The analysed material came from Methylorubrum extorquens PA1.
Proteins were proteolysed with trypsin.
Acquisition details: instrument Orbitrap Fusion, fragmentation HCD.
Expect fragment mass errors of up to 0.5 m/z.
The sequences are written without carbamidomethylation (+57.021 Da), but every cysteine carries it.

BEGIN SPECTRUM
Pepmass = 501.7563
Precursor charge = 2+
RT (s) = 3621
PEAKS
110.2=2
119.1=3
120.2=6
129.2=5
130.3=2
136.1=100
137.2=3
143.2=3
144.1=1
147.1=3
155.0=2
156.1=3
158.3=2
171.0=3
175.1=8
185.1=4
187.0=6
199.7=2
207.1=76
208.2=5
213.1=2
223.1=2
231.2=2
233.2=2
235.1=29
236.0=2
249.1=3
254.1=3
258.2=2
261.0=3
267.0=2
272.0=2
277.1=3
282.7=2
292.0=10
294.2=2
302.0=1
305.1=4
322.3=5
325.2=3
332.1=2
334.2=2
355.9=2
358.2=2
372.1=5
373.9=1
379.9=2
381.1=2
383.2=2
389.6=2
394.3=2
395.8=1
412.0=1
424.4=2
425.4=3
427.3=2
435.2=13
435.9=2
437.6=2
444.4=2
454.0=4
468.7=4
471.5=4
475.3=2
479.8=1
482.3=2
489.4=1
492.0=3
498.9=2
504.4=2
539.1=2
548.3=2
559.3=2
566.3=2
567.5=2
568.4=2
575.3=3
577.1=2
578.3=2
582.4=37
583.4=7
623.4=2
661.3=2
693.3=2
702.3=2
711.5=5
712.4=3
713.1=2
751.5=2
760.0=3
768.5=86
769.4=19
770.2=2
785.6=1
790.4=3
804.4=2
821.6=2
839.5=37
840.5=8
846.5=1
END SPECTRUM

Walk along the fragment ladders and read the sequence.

For precursor m/z 501.7563 and charge 2+: neutral mass 1001.498 Da.

From the C-terminus, the y series, with water plus one proton (19.018) as its origin:
y1 175.1: +156.1 = R
y2 322.3: +147.2 = F
y3 435.2: +112.9 = L/I
y4 582.4: +147.2 = F
y5 711.5: +129.1 = E
y6 768.5: +57.0 = G
y7 839.5: +71.0 = A
Spacing between the final y ion and MH+: 163.0 = Y

For the matched peptide, YAGEFIFR, the calculated mass is 1001.497 Da. Telling L from I takes more than these masses.

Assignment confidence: very strong
Peak identities: 120.2 Imm-F, 175.1 y1, 207.1 a2, 235.1 b2, 292.0 y4^2 or b3, 322.3 y2, 435.2 y3, 582.4 y4, 583.4 y4 isotope, 711.5 y5, 712.4 y5 isotope, 768.5 y6, 769.4 y6 isotope, 839.5 y7, 840.5 y7 isotope